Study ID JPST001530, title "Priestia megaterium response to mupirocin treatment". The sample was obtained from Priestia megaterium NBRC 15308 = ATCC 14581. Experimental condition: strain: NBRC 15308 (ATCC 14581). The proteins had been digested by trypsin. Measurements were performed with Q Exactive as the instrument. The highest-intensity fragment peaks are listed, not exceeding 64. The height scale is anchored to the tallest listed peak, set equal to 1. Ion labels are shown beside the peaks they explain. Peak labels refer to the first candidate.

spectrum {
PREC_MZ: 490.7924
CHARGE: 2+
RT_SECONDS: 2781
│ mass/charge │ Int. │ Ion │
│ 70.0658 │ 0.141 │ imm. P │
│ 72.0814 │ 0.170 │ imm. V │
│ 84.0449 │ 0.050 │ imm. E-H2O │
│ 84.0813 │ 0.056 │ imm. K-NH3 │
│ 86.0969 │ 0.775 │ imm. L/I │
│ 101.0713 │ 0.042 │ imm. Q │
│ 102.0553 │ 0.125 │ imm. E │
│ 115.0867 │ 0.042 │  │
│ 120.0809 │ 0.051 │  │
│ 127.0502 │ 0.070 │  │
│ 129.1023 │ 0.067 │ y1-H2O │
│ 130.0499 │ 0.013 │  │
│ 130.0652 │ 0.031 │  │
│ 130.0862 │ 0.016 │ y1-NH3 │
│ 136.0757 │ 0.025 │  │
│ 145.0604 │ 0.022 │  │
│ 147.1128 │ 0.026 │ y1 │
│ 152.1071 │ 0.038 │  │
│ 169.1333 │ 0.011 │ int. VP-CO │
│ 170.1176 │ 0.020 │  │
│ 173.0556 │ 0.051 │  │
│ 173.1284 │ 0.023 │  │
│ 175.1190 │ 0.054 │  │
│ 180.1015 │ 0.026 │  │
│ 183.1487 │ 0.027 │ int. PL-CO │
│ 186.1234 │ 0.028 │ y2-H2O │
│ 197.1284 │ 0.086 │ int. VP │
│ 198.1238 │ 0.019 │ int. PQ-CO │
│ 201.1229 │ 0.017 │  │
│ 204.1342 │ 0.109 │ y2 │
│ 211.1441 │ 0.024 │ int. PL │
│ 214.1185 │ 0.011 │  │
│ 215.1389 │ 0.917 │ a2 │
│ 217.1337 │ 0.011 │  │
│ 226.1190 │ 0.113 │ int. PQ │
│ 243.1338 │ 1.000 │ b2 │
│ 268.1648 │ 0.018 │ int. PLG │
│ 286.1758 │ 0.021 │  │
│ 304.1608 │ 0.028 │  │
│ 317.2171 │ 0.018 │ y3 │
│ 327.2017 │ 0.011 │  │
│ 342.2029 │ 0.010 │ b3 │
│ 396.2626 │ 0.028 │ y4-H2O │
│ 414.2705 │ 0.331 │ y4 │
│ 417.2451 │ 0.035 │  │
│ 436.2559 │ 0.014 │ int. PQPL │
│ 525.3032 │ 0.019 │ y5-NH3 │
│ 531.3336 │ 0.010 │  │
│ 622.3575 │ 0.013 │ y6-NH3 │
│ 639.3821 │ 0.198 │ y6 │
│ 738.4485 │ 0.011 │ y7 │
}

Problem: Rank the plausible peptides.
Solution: LEVPQPLGK
How sure: very strong
Alternative assignments: none in contention

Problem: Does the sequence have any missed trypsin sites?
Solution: Missed sites: 0.

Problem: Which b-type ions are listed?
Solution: b2 and b3.

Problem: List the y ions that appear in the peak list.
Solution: y1, y2, y3, y4, y6 and y7.

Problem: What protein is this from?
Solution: Carbamoyl phosphate synthase large chain (carB, A0A0B6AD44), residues 677 to 685.